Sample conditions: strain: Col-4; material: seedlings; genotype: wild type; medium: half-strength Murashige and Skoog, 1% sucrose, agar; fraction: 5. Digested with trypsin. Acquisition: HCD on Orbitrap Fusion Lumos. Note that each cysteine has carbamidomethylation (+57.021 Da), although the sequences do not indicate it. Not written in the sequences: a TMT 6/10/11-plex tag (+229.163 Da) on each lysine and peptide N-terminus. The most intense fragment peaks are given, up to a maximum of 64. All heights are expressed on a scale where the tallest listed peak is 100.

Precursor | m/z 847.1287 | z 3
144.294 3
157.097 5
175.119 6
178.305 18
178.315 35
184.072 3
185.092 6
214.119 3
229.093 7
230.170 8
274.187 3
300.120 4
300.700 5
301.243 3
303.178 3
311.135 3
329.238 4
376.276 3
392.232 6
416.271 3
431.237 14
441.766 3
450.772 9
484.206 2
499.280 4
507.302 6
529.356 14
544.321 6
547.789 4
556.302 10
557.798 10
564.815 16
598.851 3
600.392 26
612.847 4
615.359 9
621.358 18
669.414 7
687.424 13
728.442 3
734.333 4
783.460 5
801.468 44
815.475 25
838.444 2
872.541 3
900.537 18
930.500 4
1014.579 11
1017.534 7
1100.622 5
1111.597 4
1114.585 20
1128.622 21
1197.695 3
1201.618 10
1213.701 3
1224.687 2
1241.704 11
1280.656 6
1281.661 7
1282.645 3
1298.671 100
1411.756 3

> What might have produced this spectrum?
VSLASNVNNLPSPSDSLAIQQR
Chance of being right: 99%

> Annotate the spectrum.
175.12 (y1), 303.18 (y2), 431.24 (y3), 544.32 (y4), 615.36 (y5), 728.44 (y6), 815.48 (y7), 930.50 (y8), 1017.53 (y9), 1114.59 (y10), 557.80 (y10^2), 1201.62 (y11), 1298.67 (y12), 1411.76 (y13), 329.24 (b1), 416.27 (b2), 529.36 (b3), 600.39 (b4), 687.42 (b5), 801.47 (b6), 900.54 (b7), 1014.58 (b8), 1128.62 (b9), 1241.70 (b10), 1280.66 (y12-H2O), 669.41 (b5-H2O), 783.46 (b6-H2O), 1111.60 (b9-NH3), 1224.69 (b10-NH3), 301.24 (a1), 872.54 (a7), 1100.62 (a9), 157.10 (int. PS-CO), 185.09 (int. PS), 214.12 (int. NV), 229.09 (int. NN), 300.12 (int. PSD), 484.21 (int. PSPSD), 230.17 (intact tag), 1281.66 (y12-H2O 13C)

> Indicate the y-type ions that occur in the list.
y1, y2, y3, y4, y5, y6, y7, y8, y9, y10, y11, y12 and y13.